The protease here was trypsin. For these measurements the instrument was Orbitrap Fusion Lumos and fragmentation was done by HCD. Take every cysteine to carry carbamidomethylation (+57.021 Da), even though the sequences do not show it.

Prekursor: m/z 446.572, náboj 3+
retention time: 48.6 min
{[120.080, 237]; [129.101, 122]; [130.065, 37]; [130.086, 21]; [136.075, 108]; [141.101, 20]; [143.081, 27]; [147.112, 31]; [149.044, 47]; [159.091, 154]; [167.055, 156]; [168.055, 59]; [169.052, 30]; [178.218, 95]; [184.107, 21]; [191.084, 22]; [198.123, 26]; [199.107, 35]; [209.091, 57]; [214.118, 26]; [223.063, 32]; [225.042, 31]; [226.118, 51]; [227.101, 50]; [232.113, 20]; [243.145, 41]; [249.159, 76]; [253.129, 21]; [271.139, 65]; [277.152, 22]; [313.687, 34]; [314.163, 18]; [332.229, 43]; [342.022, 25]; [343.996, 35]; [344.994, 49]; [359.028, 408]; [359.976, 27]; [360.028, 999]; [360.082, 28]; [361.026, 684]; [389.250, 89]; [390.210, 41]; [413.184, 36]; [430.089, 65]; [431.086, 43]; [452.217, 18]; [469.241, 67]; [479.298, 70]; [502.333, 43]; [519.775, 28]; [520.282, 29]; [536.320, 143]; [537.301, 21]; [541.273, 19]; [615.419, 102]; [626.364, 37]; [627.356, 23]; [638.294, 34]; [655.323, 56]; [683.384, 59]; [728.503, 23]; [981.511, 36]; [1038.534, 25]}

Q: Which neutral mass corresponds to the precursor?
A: Subtract 1.00728 from the m/z and multiply the result by 3: 1336.694 Da.

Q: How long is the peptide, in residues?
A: It contains 9 residues.

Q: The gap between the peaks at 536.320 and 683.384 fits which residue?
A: Here the gap is 147.064, a match for phenylalanine (F) with its residue mass of 147.068.

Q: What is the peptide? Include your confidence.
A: NKPEWFFK[GG]K
Probability correct: 99%
Alternatives: none close

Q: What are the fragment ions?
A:
147.11: y1
389.25: y2
536.32: y3
683.38: y4
243.15: b2
469.24: b4
655.32: b5
129.10: y1-H2O
130.09: y1-NH3
226.12: b2-NH3
452.22: b4-NH3
638.29: b5-NH3
120.08: imm. F
159.09: imm. W

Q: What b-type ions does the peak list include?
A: b2, b4 and b5.

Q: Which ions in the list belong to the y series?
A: y1, y2, y3 and y4.

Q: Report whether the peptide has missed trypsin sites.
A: Missed cleavages: none.

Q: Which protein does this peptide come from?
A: Glutathione S-transferase omega-1 (GSTO1, P78417), residues 58 to 66.